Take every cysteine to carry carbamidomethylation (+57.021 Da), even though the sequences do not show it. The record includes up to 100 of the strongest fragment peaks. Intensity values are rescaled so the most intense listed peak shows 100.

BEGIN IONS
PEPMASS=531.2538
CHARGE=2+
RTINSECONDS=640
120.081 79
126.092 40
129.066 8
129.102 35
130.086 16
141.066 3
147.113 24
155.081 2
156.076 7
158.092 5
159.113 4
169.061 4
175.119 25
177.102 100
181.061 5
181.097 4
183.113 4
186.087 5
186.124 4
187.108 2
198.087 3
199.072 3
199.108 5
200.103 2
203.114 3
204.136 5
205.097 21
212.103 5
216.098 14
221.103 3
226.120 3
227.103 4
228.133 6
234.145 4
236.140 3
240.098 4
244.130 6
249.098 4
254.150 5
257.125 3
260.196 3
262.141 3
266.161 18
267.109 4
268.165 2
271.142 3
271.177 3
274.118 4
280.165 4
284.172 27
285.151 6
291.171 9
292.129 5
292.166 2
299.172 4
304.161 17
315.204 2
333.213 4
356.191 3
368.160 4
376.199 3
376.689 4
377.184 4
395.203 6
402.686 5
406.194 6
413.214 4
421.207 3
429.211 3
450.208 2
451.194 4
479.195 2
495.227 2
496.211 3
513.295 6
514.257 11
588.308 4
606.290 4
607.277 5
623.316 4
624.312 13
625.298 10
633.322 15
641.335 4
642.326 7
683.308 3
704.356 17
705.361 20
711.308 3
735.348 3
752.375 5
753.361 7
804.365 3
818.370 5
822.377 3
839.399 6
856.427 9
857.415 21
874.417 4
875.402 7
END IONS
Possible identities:
  GFSQQTQ(+0.98)HK - 0.98
Elemental formula: C45H68N14O16; Precursor error: -0.7 ppm; Share of listed intensity explained: 53%; Cleavages seen: 7 of 8; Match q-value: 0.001
Labelled peaks:
120.081 → immonium F
129.102 → y1-H2O+
130.086 → y1-NH3+
147.113 → y1+
177.102 → a2+
198.087 → int(SQ-H2O)
205.097 → b2+
216.098 → int(SQ)
257.125 → int(QQ)
266.161 → y2-H2O+
267.109 → int(Q(+0.98)H)
274.118 → b3-H2O+
284.172 → y2+
292.129 → b3+
368.160 → int(TQ(+0.98)H)
376.689 → y6-H2O++
377.184 → y6-NH3++
395.203 → y3-H2O+
413.214 → y3+
429.211 → y7++
514.257 → y4+
624.312 → y5-H2O+
625.298 → y5-NH3+
642.326 → y5+
752.375 → y6-H2O+
839.399 → y7-H2O+
857.415 → y7+

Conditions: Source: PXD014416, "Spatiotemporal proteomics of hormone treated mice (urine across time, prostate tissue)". The sample comes from Mus musculus. Experimental condition: material: prostate; treatment: untreated; time: 8 weeks. For digestion, trypsin was used. The measurements used Q Exactive as the mass spectrometer and HCD for fragmentation.